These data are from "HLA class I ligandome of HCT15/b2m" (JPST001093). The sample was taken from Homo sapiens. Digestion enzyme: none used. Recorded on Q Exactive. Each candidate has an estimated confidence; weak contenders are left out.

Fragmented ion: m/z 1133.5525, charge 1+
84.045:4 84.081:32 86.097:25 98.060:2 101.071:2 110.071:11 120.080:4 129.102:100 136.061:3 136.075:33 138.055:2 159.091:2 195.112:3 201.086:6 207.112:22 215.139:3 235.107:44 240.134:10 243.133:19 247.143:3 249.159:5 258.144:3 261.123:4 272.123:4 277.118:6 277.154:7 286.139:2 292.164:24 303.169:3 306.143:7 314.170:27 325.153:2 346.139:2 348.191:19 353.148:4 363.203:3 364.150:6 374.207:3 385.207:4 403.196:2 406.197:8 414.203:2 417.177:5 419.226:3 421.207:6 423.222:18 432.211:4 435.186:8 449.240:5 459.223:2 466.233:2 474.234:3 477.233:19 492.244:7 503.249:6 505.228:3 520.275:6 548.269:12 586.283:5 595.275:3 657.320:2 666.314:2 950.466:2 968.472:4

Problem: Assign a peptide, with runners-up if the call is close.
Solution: AYLEAYKEF
P(correct): 99%
Alternatives: -

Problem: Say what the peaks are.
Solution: imm. E-H2O 84.05, imm. K-NH3 84.08, imm. L/I 86.10, imm. F 120.08, imm. Y 136.08, a2 207.11, b2 235.11, y2-H2O 277.12, internal LEA 314.17, internal EAY-H2O 346.14, b3 348.19, internal AYK 363.20, internal EAY 364.15, internal YKE-H2O 403.20, internal YLE 406.20, internal YKE 421.21, y3 423.22, a4 449.24, b4-H2O 459.22, b4 477.23, internal EAYK 492.24, a5 520.28, b5 548.27, y4 586.28, y5 657.32, b8-H2O 950.47, b8 968.47